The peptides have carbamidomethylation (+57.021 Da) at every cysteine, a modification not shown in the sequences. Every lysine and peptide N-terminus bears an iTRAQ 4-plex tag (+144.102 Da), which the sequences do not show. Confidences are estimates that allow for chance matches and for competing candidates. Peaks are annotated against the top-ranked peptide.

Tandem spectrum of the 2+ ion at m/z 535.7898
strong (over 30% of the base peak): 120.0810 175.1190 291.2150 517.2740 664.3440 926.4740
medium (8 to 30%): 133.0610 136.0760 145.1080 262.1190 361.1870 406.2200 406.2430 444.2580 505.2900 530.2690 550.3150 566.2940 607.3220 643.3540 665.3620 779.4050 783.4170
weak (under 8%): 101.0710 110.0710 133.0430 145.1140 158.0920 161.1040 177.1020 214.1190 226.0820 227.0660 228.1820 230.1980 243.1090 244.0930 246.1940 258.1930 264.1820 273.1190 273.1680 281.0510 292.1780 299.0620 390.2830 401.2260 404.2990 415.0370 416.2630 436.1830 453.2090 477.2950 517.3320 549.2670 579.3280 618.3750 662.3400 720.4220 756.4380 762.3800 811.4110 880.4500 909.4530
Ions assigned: 175.1190 y1 +R; 453.2090 y3 +YD; 566.2940 y4 +L; 665.3620 y5 +V; 779.4050 y6 +N; 292.1780 b1 +F; 406.2200 b2 +N; 505.2900 b3 +V; 618.3750 b4 +L; 158.0920 y1-NH3; 273.1190 y2-NH3; 436.1830 y3-NH3; 549.2670 y4-NH3; 762.3800 y6-NH3; 264.1820 a1; 477.2950 a3; 120.0810 immonium F; 136.0760 immonium Y; 145.1080 tag ion
Top hit: FNVLYDR (99%)
Modified residues: only the fixed ones; Molecular formula: C47[13C]3H75N12[15N]O13; Monoisotopic mass: 1069.5678 Da; Precursor mass error: -2.6 ppm; Backbone bonds with an ion: 5 of 6; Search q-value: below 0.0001; Protein match: COP9 signalosome complex subunit 6 (Cops6, O88545); Protein's organism: Mus musculus; Observed mass: 1069.565 Da; Order not fixed by the main ion series: Y5-D6

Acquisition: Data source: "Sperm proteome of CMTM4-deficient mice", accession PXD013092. The origin of the sample is Mus musculus. The protein sample was treated with trypsin for digestion. Source instrument: Q Exactive.